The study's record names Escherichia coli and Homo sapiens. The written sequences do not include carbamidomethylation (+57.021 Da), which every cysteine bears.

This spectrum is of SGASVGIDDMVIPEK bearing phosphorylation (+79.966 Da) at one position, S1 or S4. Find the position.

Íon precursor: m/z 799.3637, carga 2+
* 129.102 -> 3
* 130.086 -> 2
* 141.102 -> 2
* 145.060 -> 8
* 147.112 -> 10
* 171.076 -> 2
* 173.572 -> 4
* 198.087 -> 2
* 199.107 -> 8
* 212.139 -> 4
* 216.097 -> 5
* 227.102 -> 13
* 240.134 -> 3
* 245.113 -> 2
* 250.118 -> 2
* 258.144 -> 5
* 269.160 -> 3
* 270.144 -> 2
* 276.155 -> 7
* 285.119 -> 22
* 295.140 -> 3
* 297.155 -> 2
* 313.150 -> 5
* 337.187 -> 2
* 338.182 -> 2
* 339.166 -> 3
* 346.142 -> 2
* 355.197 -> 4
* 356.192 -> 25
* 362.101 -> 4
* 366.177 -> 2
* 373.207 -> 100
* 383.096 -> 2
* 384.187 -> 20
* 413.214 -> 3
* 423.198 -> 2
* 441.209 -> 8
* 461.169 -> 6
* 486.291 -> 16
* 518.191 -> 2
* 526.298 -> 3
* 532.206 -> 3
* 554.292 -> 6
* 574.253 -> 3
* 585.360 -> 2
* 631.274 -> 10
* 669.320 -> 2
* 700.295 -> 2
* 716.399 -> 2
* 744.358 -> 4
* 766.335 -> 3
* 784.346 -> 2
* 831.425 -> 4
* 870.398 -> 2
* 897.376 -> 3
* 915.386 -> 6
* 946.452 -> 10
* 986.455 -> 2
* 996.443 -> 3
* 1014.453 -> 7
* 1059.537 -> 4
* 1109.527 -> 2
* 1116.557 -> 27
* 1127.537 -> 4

ion(s): b2 at 145.060 and b3 at 216.097 | fits: S4 | does not fit: S1. S4 is the site: SGAS(ph)VGIDDMVIPEK.

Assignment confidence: 0.98
Assignments: 373.207: y3, 1116.557: y10, 285.119: b4-H3PO4, 384.187: b5-H3PO4, 486.291: y4, 227.102: PE internal, 946.452: y8, 147.112: y1, 199.107: PE-CO internal, 441.209: b6-H3PO4, 145.060: b2, 276.155: y2, 1014.453: b11-H3PO4, 554.292: b7-H3PO4, 461.169: DDMV internal, 915.386: b10-H3PO4, 216.097: b3, 258.144: y2-H2O, 1059.537: y9, 1127.537: b12-H3PO4, 355.197: y3-H2O, 831.425: y7, 362.101: DDM internal, 129.102: y1-H2O, 130.086: y1-NH3, 585.360: y5, 784.346: b9-H3PO4, 716.399: y6, 669.320: b8-H3PO4, 198.087: b3-H2O, 346.142: DMV internal, 383.096: b4